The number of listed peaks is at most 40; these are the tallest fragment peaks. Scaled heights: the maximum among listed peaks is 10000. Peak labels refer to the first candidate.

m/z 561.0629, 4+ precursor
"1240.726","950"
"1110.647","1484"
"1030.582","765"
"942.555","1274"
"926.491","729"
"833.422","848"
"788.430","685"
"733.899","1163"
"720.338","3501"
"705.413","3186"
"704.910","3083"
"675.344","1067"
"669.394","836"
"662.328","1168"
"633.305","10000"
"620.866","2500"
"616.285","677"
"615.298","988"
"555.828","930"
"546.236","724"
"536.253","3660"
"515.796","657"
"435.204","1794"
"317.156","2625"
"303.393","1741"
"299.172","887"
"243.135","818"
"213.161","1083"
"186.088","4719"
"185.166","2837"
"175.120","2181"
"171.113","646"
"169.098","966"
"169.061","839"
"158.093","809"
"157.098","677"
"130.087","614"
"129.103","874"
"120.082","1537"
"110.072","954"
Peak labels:
y5 633.305
b2 186.088
y4 536.253
y6 720.338
b13++ isotope 705.413
b13++ 704.910
y5++ 317.156
b11++ 620.866
y1 175.120
y3 435.204
b6 662.328
y5-H2O 615.298
internal-PA 169.098
imm. H 110.072
b11 1240.726
b3 299.172
y7 833.422
b2-NH3 169.061
b12++ 669.394
a2 158.093
b9 1030.582
y5-NH3 616.285
b9++ 515.796
Plausible peptides:
#1 ANLPEHIRVPLPALSPTMER: firm, 99%
Monoisotopic mass: 2240.2100 Da
Error: +5.6 ppm
Cleavages seen: 12 of 19
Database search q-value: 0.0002
Protein's organism: Drosophila melanogaster

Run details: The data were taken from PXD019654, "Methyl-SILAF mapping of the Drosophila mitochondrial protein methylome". Species: Drosophila melanogaster. The protein sample was treated with trypsin for digestion. Precursors were fragmented using HCD.